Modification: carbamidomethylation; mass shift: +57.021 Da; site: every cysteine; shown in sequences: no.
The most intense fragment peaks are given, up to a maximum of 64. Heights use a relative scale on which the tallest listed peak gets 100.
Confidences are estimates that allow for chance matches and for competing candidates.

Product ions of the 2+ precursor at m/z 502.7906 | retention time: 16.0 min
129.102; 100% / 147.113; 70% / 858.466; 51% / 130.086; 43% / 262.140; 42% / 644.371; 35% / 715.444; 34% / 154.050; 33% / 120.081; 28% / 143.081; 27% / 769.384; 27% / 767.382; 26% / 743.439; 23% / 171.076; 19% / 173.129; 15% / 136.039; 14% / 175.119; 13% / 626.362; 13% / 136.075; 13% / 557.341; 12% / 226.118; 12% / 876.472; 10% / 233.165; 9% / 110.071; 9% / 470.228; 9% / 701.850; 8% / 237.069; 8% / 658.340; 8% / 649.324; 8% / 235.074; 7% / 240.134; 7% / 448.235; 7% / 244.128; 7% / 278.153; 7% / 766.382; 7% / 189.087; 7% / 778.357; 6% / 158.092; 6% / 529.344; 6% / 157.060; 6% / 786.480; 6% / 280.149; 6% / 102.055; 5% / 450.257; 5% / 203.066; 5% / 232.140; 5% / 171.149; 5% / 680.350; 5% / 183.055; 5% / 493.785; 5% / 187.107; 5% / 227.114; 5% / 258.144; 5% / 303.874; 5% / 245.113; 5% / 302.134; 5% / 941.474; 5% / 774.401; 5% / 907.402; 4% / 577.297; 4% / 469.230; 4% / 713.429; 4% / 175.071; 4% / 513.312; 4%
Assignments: [(147.113, "y1 +K"), (262.140, "y2 +D"), (448.235, "y4 +SV"), (557.341, "b5"), (644.371, "b6 +S"), (743.439, "b7 +V"), (858.466, "b8 +D"), (129.102, "y1-H2O"), (130.086, "y1-NH3"), (244.128, "y2-H2O"), (245.113, "y2-NH3"), (227.114, "b2-NH3"), (626.362, "b6-H2O"), (529.344, "a5"), (715.444, "a7"), (493.785, "parent-H2O++"), (302.134, "int. SVD")]
Proposed peptide: SRVTISVDK (prob. 98%)
Modifications: none
Elemental formula: C42H77N13O15
Mass error: +0.4 ppm
Matched intensity: 51%
From protein: Immunoglobulin heavy variable 4-4 (IGHV4-4, A0A075B6R2)
Residues: 85-93
Protein's organism: Homo sapiens

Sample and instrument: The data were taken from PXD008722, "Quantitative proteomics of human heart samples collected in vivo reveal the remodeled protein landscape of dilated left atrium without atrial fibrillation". The material is from Homo sapiens. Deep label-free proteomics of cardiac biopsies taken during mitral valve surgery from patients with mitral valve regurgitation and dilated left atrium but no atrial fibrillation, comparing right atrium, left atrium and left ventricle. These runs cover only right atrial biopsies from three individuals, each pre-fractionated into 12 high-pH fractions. Recorded for this sample: material: right atrium biopsy; clinical group: mitral valve regurgitation; fraction: 1. Proteolysis was carried out with trypsin. Spectra were recorded on Q Exactive using HCD fragmentation.